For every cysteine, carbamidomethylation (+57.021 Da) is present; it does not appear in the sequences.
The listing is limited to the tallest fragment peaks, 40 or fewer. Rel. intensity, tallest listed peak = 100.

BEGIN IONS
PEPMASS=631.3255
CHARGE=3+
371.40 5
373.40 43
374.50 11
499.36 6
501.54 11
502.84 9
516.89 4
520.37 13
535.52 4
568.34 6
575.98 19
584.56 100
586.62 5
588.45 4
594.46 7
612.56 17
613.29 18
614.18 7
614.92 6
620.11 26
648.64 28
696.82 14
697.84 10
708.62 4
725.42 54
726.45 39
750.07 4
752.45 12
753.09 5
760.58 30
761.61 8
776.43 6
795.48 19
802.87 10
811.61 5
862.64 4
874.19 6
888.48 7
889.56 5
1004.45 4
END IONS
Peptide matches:
- N[Deamidated]GVVQLIYNNQFQPEK - 90%
- NGVVQ[Deamidated]LIYNNQFQPEK - 10%
Too few site-determining ions to place the modification firmly.
Formula: C85H130N22O27 | Calculated monoisotopic mass: 1890.9476 Da | Precursor error: +3.7 ppm | Backbone bonds with an ion: 9 of 15 | From protein: Peroxiredoxin Q, chloroplastic (PRXQ, Q9LU86) | Protein's organism: Arabidopsis thaliana
Assigned peaks (best match): 371.40 -> b4; 373.40 -> y3; 374.50 -> y3 isotope; 499.36 -> b5; 501.54 -> y4; 502.84 -> y8(2+); 584.56 -> y9(2+); 594.46 -> b6-H2O; 612.56 -> b6; 648.64 -> y5; 696.82 -> b12(2+); 708.62 -> b7-NH3; 725.42 -> b7; 760.58 -> b13(2+); 776.43 -> y6; 888.48 -> b8; 889.56 -> b8 isotope

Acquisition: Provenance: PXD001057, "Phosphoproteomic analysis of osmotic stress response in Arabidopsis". The sample was obtained from Arabidopsis thaliana. Sample details: strain: Columbia-0; genotype: wild type; time: 10 d growth, 5 min treatment; medium: modified Murashige and Skoog liquid medium with 1% sucrose; extract: soluble fraction, phosphopeptides enriched by TiO2; fraction: SCX fraction 6. Measured on LTQ Orbitrap. Fragments were measured at unit resolution, so match them within 0.5 m/z.